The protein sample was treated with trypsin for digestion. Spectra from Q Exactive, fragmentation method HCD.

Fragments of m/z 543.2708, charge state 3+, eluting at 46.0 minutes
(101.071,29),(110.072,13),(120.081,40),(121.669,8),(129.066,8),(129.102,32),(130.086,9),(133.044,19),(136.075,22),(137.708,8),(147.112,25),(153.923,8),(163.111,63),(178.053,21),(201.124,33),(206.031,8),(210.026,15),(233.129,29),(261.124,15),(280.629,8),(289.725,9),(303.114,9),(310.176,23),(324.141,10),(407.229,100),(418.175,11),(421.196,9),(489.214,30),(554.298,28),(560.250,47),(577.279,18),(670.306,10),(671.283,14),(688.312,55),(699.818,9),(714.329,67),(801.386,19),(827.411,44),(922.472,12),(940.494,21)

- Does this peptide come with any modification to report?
  Yes, report carbamidomethylation on C3 and carbamidomethylation on C9.

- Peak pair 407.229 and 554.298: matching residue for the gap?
  That is a gap of 147.069, so it matches phenylalanine (F) (residue mass 147.068).

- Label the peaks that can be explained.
  147.112,y1 +K
310.176,y2 +Y
407.229,y3 +P
554.298,y4 +F
714.329,y5 +C[+57.0215]
827.411,y6 +L
940.494,y7 +L
418.175,b3 +KEC[+57.0215]
489.214,b4 +A
560.250,b5 +A
280.629,b5^2+
688.312,b6 +Q
801.386,b7 +L
129.102,y1-18
130.086,y1-17
671.283,b6-17
233.129,int PY-28
261.124,int PY
303.114,int C[+57.0215]AA
101.071,Imm-Q
120.081,Imm-F
133.044,Imm-C(cam)
136.075,Imm-Y

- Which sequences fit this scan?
  KEC[+57.0215]AAQLLC[+57.0215]FPYK - 0.99

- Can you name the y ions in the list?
  y1, y2, y3, y4, y5, y6 and y7.